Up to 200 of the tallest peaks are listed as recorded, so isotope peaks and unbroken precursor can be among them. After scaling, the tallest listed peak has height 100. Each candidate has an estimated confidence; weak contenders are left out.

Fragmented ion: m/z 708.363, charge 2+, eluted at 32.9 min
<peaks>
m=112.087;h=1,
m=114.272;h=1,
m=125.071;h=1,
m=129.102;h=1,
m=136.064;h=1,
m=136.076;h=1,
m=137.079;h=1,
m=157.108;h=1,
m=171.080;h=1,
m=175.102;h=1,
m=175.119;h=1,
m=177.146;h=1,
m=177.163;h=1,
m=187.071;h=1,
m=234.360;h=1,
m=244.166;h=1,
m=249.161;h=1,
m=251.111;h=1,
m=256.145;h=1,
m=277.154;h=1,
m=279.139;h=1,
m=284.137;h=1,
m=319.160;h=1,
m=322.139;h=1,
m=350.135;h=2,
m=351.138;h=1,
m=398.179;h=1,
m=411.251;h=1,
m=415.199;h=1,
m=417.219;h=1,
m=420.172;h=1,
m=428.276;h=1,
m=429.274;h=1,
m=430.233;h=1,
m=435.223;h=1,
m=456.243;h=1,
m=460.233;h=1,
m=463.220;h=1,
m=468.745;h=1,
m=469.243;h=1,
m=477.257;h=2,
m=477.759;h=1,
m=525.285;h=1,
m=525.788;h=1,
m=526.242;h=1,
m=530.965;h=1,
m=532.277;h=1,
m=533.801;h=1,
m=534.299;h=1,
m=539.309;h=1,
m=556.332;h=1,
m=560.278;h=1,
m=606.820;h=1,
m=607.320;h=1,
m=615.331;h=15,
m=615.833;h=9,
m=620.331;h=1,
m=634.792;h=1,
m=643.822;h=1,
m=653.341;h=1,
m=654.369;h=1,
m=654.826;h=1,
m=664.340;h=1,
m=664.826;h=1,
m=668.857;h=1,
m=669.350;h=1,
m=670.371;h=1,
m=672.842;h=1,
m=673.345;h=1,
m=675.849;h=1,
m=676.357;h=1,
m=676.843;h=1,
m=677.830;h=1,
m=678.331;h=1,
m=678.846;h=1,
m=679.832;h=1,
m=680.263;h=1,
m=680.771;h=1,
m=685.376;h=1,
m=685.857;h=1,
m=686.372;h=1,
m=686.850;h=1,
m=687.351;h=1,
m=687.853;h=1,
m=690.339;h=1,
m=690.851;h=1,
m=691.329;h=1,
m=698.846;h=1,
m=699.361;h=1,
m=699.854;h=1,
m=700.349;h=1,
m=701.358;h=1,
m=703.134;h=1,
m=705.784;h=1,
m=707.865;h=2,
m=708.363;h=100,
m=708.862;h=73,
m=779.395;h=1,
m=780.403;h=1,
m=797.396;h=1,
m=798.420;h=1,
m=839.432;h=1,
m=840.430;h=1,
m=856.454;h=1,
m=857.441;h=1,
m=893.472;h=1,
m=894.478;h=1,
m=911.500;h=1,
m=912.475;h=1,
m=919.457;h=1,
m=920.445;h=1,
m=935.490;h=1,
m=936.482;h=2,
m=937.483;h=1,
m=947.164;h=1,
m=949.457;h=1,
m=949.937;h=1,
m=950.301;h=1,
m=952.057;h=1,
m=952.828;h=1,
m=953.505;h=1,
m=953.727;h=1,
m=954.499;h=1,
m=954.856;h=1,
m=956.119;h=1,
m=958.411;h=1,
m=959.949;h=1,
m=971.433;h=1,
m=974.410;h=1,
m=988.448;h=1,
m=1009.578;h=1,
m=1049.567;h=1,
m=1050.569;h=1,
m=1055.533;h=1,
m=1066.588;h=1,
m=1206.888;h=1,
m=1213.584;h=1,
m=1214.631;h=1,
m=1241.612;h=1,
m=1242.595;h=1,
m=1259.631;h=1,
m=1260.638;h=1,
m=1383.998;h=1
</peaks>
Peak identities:
708.363: p(2+)
708.862: p(2+)+i
615.331: y9(2+)
615.833: y9(2+)+i
477.257: y7(2+)
350.135: b3
936.482: y7-NH3
699.854: p-NH3(2+)
953.505: y7
468.745: y7-NH3(2+)
136.076: Imm-Y
477.759: y7(2+)+i
175.119: y1
700.349: p-NH3(2+)+i
937.483: y7-NH3+i
699.361: p-H2O(2+)
1241.612: b10
533.801: y8(2+)
469.243: y7-NH3(2+)+i
463.220: b4
534.299: y8(2+)+i
435.223: a4
428.276: y3
351.138: b3+i
779.395: int PWNQPR
411.251: y3-NH3
525.285: y8-NH3(2+)
653.341: y5-NH3
606.820: y9-NH3(2+)
672.842: y10(2+)
249.161: int YL-CO
670.371: y5
664.340: y10-NH3(2+)
839.432: y6-NH3
112.087: Imm-R-NH3
556.332: y4
539.309: y4-NH3
856.454: y6
673.345: y10(2+)+i
322.139: a3
525.788: y8-NH3(2+)+i
277.154: int YL
526.242: int PWNQ
607.320: y9-NH3(2+)+i
988.448: b8
1049.567: y8-NH3
971.433: b8-NH3
187.071: b2
560.278: b5
532.277: a5
840.430: y6-NH3+i
780.403: int PWNQPR+i
1066.588: y8
157.108: y1-H2O
1050.569: y8-NH3+i
137.079: Imm-Y+i
Candidate sequences: {"ADYLPWNQPRR": "near certain, 99%"}
Molecular formula: C64H94N20O17
Cleavages seen: 9 of 10
Neutral mass: 1414.711 Da
Order not shown by the fragments: P9-R10

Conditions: Sample details: run type: standard. Spectra were acquired by HCD fragmentation. Sample: chemically synthesised peptides.